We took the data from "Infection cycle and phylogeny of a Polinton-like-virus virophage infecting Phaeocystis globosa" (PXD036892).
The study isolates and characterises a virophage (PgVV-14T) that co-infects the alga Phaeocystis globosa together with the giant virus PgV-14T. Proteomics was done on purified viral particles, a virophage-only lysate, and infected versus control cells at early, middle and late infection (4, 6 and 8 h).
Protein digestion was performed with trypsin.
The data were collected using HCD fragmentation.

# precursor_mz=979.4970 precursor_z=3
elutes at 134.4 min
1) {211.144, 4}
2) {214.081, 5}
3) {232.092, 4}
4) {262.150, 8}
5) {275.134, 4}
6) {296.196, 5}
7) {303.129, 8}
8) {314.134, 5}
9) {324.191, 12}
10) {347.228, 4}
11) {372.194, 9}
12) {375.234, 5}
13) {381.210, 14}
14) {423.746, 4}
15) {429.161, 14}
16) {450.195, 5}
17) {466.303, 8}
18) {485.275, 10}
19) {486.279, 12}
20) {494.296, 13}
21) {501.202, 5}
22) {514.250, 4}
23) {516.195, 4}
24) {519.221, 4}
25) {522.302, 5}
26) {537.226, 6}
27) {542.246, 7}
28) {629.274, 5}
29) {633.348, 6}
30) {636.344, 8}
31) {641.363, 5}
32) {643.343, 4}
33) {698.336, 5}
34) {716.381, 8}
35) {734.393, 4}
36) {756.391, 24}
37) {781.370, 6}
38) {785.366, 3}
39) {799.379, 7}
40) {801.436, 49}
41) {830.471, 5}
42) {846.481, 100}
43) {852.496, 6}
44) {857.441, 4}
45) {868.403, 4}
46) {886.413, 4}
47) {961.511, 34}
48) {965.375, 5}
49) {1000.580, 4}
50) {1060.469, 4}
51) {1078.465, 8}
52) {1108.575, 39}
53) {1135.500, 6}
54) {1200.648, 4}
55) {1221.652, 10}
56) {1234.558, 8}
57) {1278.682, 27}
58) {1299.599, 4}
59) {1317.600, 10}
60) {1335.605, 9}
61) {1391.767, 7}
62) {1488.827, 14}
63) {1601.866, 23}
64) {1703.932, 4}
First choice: SSAGFSPESDIGVTP(ox)PLGLFDPLNFLSR, 0.80; alternatively SSAGFSPESDIGVTPP(ox)LGLFDPLNFLSR, 0.05
The fragments leave the site open.
Observed mass: 2935.469 Da
Marked peaks (top candidate):
m/z 846.48: y7
m/z 801.44: y14 2+
m/z 1108.58: y9
m/z 961.51: y8
m/z 1278.68: y11
m/z 1601.87: y14
m/z 1488.83: y13
m/z 429.16: internal PESD
m/z 381.21: internal P(ox)PLG
m/z 494.30: internal P(ox)PLGL
m/z 324.19: internal P(ox)PL
m/z 1221.65: y10
m/z 1317.60: b14-H2O
m/z 1335.61: b14
m/z 1234.56: b13
m/z 262.15: y2
m/z 1078.47: b11
m/z 636.34: y5
m/z 303.13: b4
m/z 1391.77: y12
m/z 542.25: internal PESDI
m/z 537.23: b6
m/z 965.38: b10
m/z 375.23: y3
m/z 641.36: internal P(ox)PLGLF
m/z 522.30: y4
m/z 314.13: internal SPE
m/z 450.20: b5
m/z 519.22: b6-H2O
m/z 423.75: y7 2+
m/z 211.14: internal PL
m/z 275.13: a4
m/z 643.34: internal PLGLFD